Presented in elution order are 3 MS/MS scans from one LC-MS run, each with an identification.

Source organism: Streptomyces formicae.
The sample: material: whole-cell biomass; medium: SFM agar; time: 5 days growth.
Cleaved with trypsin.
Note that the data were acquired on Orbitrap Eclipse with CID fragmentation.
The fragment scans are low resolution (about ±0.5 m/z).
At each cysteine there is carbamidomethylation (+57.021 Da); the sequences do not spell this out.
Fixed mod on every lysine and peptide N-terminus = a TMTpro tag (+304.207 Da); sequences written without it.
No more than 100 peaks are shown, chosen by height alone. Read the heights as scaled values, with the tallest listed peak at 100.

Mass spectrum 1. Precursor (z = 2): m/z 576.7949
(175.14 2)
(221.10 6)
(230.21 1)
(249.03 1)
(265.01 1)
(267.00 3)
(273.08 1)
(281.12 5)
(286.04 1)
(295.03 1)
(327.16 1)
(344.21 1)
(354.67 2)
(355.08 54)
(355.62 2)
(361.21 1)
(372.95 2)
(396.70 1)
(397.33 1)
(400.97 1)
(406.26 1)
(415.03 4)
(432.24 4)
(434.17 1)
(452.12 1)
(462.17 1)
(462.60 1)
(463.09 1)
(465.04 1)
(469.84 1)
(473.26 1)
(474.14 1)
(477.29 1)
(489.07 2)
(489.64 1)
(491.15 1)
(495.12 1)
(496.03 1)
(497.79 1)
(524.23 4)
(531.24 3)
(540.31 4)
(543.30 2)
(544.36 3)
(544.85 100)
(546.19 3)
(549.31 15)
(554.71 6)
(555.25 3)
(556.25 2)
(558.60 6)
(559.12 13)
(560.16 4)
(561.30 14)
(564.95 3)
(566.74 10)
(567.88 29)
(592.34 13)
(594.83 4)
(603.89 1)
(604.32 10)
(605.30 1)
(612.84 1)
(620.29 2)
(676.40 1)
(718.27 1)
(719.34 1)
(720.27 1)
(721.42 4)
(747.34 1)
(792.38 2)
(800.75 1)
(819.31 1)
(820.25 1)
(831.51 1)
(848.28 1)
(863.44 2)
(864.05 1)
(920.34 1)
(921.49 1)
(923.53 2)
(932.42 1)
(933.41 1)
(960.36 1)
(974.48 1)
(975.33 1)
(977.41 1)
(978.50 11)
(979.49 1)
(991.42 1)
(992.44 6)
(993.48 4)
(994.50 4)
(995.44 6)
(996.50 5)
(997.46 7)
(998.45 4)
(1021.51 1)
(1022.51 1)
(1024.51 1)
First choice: TADEAADR
Assignment confidence: 98%
Modified residues: only the fixed ones; Cleavages seen: 3 of 7; Neutral mass: 1151.575 Da
Peaks accounted for: 432.24 y4 | 561.30 y5 | 281.12 y5^2+ | 592.34 b3 | 721.42 b4 | 978.50 b7 | 543.30 y5-H2O | 544.36 y5-NH3 | 567.88 p-H2O^2+ | 979.49 b7 13C

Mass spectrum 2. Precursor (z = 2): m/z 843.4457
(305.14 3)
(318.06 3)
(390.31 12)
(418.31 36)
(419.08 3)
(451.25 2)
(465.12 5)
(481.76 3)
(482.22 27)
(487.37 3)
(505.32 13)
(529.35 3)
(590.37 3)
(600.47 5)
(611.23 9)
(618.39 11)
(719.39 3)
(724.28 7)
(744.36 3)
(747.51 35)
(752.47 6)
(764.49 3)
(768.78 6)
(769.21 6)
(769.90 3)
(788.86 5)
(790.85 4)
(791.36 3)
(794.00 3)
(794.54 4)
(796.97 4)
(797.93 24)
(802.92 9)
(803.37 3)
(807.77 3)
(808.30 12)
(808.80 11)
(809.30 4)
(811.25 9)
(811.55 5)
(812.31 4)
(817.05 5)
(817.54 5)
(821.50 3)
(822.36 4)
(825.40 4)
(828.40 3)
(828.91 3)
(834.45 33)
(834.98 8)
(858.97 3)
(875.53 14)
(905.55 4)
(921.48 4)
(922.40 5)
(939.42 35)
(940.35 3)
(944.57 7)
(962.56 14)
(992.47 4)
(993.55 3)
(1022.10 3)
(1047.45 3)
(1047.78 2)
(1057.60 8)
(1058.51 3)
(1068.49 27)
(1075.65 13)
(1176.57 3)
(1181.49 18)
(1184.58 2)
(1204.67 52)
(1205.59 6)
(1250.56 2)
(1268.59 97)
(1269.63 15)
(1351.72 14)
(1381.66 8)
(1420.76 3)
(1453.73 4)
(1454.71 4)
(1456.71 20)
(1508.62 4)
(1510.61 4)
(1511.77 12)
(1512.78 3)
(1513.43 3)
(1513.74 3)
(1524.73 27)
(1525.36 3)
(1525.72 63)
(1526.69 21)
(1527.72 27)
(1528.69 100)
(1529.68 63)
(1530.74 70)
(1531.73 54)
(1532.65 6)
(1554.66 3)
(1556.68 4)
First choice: LSLEQSLEFCR
Assignment confidence: 99%
Modified residues: only the fixed ones; Cleavages seen: 10 of 10; Neutral mass: 1684.877 Da
Peaks accounted for: 482.22 y3 | 611.23 y4 | 724.28 y5 | 811.25 y6 | 939.42 y7 | 1068.49 y8 | 1181.49 y9 | 1268.59 y10 | 418.31 b1 | 505.32 b2 | 618.39 b3 | 747.51 b4 | 875.53 b5 | 962.56 b6 | 1075.65 b7 | 1204.67 b8 | 1351.72 b9 | 1511.77 b10 | 318.06 y2-NH3 | 465.12 y3-NH3 | 921.48 y7-H2O | 922.40 y7-NH3 | 1250.56 y10-H2O | 487.37 b2-H2O | 600.47 b3-H2O | 944.57 b6-H2O | 1057.60 b7-H2O | 390.31 a1 | 590.37 a3 | 719.39 a4 | 834.45 p-H2O^2+ | 940.35 y7 13C | 1205.59 b8 13C | 1269.63 y10 13C | 1512.78 b10 13C

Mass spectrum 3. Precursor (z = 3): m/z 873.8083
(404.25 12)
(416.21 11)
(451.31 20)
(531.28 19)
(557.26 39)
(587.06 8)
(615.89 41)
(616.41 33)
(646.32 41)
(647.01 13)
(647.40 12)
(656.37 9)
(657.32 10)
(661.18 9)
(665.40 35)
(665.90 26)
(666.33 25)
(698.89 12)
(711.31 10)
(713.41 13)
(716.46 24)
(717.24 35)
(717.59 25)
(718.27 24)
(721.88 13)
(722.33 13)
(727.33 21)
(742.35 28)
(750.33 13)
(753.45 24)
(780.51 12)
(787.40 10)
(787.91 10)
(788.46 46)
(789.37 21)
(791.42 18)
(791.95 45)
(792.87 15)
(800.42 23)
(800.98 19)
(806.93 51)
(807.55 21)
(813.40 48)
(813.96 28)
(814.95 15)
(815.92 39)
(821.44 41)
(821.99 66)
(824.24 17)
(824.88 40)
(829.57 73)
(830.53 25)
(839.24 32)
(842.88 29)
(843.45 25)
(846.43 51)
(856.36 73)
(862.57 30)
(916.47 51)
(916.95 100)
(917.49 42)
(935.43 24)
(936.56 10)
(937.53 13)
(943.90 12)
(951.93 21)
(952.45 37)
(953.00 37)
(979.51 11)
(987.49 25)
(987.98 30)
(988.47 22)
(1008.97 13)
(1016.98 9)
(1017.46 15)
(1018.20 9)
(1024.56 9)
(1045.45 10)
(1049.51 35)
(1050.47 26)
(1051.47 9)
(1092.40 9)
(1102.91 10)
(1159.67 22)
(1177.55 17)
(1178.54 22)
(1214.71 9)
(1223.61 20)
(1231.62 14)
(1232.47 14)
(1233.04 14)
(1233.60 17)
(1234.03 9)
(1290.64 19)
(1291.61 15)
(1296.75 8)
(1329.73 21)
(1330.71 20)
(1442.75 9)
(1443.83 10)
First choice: VAQLIGTNEVLQNFAADDLQR
Assignment confidence: 99%
Modified residues: only the fixed ones; Cleavages seen: 13 of 20; Neutral mass: 2618.403 Da
Peaks accounted for: 416.21 y3 | 531.28 y4 | 646.32 y5 | 717.24 y6 | 788.46 y7 | 935.43 y8 | 1049.51 y9 | 1177.55 y10 | 1290.64 y11 | 952.45 y17^2+ | 1008.97 y18^2+ | 404.25 b1 | 716.46 b4 | 829.57 b5 | 1329.73 b10 | 665.40 b10^2+ | 721.88 b11^2+ | 916.95 b14^2+ | 987.49 b16^2+ or b7 | 789.37 y7 13C | 830.53 b5 13C | 936.56 y8 13C | 1050.47 y9 13C | 1291.61 y11 13C | 1330.71 b10 13C